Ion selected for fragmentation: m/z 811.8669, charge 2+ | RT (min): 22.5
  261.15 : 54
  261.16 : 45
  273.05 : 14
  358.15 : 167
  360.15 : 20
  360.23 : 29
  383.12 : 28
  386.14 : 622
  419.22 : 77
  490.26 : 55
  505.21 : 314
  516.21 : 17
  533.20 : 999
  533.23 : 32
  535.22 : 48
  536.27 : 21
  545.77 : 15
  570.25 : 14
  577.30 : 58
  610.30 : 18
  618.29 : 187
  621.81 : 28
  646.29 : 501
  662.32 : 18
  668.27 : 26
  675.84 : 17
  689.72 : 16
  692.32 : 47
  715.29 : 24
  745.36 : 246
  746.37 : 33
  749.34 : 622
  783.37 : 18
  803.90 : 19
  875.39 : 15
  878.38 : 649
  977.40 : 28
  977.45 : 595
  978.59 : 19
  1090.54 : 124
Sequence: C[Pyro-carbamidomethyl]ELFIVEGDSAGGSAK 75%; else anything else 25%
Neutral mass: 1621.719 Da
Peak identities: 419.22 y5, 490.26 y6, 577.30 y7, 692.32 y8, 749.34 y9, 878.38 y10, 977.45 y11, 1090.54 y12, 545.77 y12++, 675.84 y14++, 273.05 b2, 386.14 b3, 533.20 b4, 646.29 b5, 745.36 b6, 610.30 y13-H2O++, 358.15 a3, 505.21 a4, 618.29 a5, 360.23 internal FIV

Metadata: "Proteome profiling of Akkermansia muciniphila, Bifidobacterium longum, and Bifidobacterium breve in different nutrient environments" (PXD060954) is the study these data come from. Organism: Akkermansia muciniphila ATCC BAA-835. Conditions of this sample: strain: ATCC BAA-835; treatment: monoculture; medium: BHI base medium; material: cell pellet; time: 24 h. Protease for the digest: trypsin. Spectrometer: timsTOF Pro.